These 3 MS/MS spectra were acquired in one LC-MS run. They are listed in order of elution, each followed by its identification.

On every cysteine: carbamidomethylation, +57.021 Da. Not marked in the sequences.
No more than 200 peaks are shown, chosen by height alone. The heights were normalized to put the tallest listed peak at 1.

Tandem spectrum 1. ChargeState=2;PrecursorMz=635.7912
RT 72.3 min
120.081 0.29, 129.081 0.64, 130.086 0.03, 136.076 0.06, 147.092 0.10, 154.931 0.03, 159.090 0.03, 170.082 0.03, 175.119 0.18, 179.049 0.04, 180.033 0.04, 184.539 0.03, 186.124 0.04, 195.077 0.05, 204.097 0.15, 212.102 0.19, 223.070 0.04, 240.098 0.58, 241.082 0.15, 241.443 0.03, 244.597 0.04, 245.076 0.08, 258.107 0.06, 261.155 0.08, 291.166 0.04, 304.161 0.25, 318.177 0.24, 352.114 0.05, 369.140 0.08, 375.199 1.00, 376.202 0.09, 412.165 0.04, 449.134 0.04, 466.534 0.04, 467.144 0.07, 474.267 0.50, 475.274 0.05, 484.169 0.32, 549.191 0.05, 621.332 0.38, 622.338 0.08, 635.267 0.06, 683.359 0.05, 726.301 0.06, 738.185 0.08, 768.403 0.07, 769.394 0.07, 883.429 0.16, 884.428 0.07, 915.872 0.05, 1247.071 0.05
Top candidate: EQEDFFVGGGGK with an M+1 precursor 99%
Order not fixed by the main ion series: E1-Q2, G10-K12
Annotation: imm. F at 120.081, y1-17 at 130.086, y2-18 at 186.124, b2-18 at 240.098, b2-17 at 241.082, internal ED at 245.076, b2 at 258.107, y3 at 261.155, y4 at 318.177, b3-18 at 369.140, y5 at 375.199, y5 isotope at 376.202, y6 at 474.267, y6 isotope at 475.274, b4-18 at 484.169, y7 at 621.332, y7 isotope at 622.338, y8 at 768.403, y9 at 883.429, y9 isotope at 884.428

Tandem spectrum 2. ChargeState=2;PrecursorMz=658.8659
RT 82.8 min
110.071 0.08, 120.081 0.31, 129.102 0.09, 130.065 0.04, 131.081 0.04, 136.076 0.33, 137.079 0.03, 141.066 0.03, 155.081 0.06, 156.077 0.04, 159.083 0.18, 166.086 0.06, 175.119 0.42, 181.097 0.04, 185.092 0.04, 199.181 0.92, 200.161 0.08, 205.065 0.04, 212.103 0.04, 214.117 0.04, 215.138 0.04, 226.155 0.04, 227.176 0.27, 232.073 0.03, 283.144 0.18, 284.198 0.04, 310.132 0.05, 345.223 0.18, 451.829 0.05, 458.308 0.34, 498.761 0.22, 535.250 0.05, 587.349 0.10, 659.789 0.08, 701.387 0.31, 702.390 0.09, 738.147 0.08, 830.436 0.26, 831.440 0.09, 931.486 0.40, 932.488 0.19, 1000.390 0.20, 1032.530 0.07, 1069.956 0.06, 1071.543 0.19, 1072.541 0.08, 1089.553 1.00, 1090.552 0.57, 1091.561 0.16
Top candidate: LLGTTENELGLR with an M+1 precursor 99%
Order not fixed by the main ion series: G10-L11
Annotation: y1 at 175.119, a2 at 199.181, b2 at 227.176, b3 at 284.198, y3 at 345.223, y4 at 458.308, y5 at 587.349, y6 at 701.387, y6 isotope at 702.390, y7 at 830.436, y7 isotope at 831.440, y8 at 931.486, y8 isotope at 932.488, y9 at 1032.530, y10-18 at 1071.543, y10-18 isotope at 1072.541, y10 at 1089.553, y10 isotope at 1090.552, y10 2nd isotope at 1091.561

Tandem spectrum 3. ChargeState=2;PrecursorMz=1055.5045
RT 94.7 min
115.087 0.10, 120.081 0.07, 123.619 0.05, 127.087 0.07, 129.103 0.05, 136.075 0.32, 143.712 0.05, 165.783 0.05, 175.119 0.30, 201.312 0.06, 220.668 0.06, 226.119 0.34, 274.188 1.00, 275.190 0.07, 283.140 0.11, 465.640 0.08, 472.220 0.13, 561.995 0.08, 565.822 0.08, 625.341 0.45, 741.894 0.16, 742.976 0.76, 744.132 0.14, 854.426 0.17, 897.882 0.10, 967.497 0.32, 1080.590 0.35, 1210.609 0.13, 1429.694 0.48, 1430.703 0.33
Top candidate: YAGPQYGYELINDHVDVR with an M+1 precursor 90%
Order not fixed by the main ion series: Y1-Y6, G7-E9, I11-D13, H14-D16
Annotation: imm. Y at 136.075, y1 at 175.119, internal PQ at 226.119, y2 at 274.188, y2 isotope at 275.190, internal GPQ at 283.140, y5 at 625.341, y8 at 967.497, y9 at 1080.590, y12 at 1429.694, y12 isotope at 1430.703

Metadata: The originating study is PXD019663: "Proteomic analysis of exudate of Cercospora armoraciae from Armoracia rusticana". The specimen is from Cercospora armoraciae. Sample details: material: hyphal exudate droplets; medium: potato dextrose agar; time: 20 days growth. Digested with trypsin. Instrument of acquisition: Orbitrap Fusion Lumos.